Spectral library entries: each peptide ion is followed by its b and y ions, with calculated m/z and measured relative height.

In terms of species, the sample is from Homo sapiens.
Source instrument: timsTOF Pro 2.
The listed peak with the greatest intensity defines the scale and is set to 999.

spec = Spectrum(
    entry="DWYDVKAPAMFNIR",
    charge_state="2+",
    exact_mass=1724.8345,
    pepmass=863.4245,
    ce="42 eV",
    peaks={302.114: (746, "b2"), 465.177: (999, "b3"), 549.314: (758, "y4"), 580.204: (560, "b4"), 679.272: (527, "b5"), 751.392: (593, "y6"), 807.367: (582, "b6"), 848.445: (758, "y7"), 878.404: (351, "b7"), 919.482: (933, "y8"), 1047.577: (834, "y9"), 1146.645: (99, "y10"), 1261.672: (296, "y11")}
)

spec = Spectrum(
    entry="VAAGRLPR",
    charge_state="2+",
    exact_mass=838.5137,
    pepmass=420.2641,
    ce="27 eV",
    peaks={272.172: (725, "y2"), 385.256: (372, "y3"), 455.272: (676, "b5"), 541.357: (891, "y4"), 568.357: (431, "b6"), 598.378: (539, "y5"), 665.409: (480, "b7"), 669.415: (999, "y6"), 740.453: (588, "y7")}
)

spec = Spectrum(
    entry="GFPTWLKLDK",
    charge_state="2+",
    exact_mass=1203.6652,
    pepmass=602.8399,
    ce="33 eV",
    peaks={375.224: (462, "y3"), 503.319: (578, "y4"), 616.403: (405, "y5"), 702.361: (578, "b6"), 802.482: (495, "y6"), 903.530: (999, "y7"), 1000.583: (644, "y8")}
)

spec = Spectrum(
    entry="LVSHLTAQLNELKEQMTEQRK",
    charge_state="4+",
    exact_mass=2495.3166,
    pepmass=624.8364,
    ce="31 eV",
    peaks={213.160: (204, "b2"), 331.185: (322, "y5^2"), 425.743: (422, "b8^2"), 431.272: (309, "y3"), 437.251: (91, "b4"), 525.256: (427, "y8^2"), 550.335: (109, "b5"), 560.315: (340, "y4"), 589.303: (586, "y9^2"), 603.828: (431, "b11^2"), 645.845: (749, "y10^2"), 661.363: (291, "y5"), 710.367: (427, "y11^2"), 722.420: (436, "b7"), 767.388: (999, "y12^2"), 792.403: (104, "y6"), 823.930: (450, "y13^2"), 850.478: (286, "b8"), 852.968: (409, "b15^2"), 887.959: (377, "y14^2"), 920.462: (127, "y7"), 963.562: (236, "b9"), 1030.544: (409, "y17^2"), 1049.504: (281, "y8"), 1177.599: (41, "y9"), 1319.732: (218, "b12")}
)

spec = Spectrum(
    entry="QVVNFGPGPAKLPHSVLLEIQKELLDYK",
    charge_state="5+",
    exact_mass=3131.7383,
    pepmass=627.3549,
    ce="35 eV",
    peaks={310.176: (536, "y2"), 425.203: (715, "y3"), 441.246: (831, "b4"), 575.329: (673, "y9^2"), 588.314: (579, "b5"), 651.371: (883, "y5"), 780.414: (736, "y6"), 908.509: (400, "y7"), 963.041: (925, "y16^2"), 1019.583: (400, "y17^2"), 1036.567: (925, "y8"), 1119.149: (999, "y19^2"), 1391.778: (778, "y11")}
)

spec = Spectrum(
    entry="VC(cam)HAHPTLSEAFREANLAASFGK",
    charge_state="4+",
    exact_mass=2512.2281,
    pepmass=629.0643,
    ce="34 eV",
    peaks={290.658: (740, "y6^2"), 351.203: (440, "y3"), 397.165: (664, "b3"), 402.185: (845, "b7^2"), 438.235: (608, "y4"), 468.202: (147, "b4"), 509.272: (426, "y5"), 580.309: (154, "y6"), 605.261: (797, "b5"), 655.846: (894, "y12^2"), 691.365: (768, "y13^2"), 693.393: (259, "y7"), 755.886: (636, "y14^2"), 799.402: (692, "y15^2"), 807.436: (573, "y8"), 855.944: (447, "y16^2"), 906.468: (342, "y17^2"), 910.928: (300, "b16^2"), 954.994: (999, "y18^2"), 967.471: (894, "b17^2"), 1002.989: (482, "b18^2"), 1003.478: (510, "b9"), 1007.516: (224, "y10"), 1023.524: (818, "y19^2"), 1038.508: (705, "b19^2")}
)

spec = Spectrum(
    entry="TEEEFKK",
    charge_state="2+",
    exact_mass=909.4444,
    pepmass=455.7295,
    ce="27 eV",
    peaks={360.140: (304, "b3"), 422.276: (417, "y3"), 551.319: (999, "y4"), 636.251: (529, "b5"), 680.361: (728, "y5"), 764.346: (304, "b6"), 809.404: (457, "y6")}
)

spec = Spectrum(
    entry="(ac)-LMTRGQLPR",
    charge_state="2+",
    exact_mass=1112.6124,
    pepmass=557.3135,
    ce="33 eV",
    peaks={385.256: (899, "y3"), 726.437: (274, "y6"), 729.371: (999, "b6"), 939.508: (329, "b8"), 958.525: (329, "y8")}
)

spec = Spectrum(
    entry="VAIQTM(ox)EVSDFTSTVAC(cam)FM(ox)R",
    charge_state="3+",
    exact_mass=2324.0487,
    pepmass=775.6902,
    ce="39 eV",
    peaks={450.707: (999, "y7^2"), 494.223: (818, "y8^2"), 513.303: (936, "b5"), 799.359: (627, "y6"), 900.407: (690, "y7"), 957.408: (826, "y16^2"), 975.482: (454, "b9")}
)

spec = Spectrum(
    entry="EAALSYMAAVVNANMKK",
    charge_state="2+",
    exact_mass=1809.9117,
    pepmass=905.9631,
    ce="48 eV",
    peaks={406.248: (730, "y3"), 591.328: (591, "y5"), 635.304: (539, "b6"), 705.371: (426, "y6"), 804.440: (278, "y7"), 903.508: (400, "y8"), 974.545: (999, "y9"), 1045.582: (739, "y10"), 1176.623: (599, "y11"), 1339.686: (278, "y12"), 1426.718: (426, "y13")}
)